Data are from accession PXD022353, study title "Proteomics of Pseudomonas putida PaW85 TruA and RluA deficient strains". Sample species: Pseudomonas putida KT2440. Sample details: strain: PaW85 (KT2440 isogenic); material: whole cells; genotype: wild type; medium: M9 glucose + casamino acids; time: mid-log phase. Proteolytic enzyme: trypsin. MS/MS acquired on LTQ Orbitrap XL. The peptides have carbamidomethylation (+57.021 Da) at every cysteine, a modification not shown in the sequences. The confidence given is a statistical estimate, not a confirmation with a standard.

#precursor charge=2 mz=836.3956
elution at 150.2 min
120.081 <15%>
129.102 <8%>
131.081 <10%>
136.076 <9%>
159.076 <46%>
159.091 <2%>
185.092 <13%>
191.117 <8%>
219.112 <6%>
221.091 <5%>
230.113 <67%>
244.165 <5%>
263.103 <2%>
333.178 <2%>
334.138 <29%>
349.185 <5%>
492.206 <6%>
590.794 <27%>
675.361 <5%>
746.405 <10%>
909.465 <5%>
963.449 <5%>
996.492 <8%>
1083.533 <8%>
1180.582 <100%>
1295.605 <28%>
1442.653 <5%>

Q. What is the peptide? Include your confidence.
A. SAAFDPSSYATQLDAK
Conf.: 99%

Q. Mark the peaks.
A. y3 = 333.178, y6 = 675.361, y7 = 746.405, y8 = 909.465, y9 = 996.492, y10 = 1083.533, y11 = 1180.582, y11²⁺ = 590.794, y12 = 1295.605, y13 = 1442.653, b2 = 159.076, b3 = 230.113, b5 = 492.206, y1-H2O = 129.102, a2 = 131.081, PS internal = 185.092, AF-CO internal = 191.117, AF internal = 219.112, FD internal = 263.103, AFD internal = 334.138, immonium F = 120.081, immonium Y = 136.076

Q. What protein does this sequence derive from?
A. tRNA/tmRNA (uracil-C(5))-methyltransferase (trmA, Q88E14), residues 2 to 17.

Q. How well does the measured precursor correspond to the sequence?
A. Theoretical m/z 836.3967; mass error -1.3 ppm.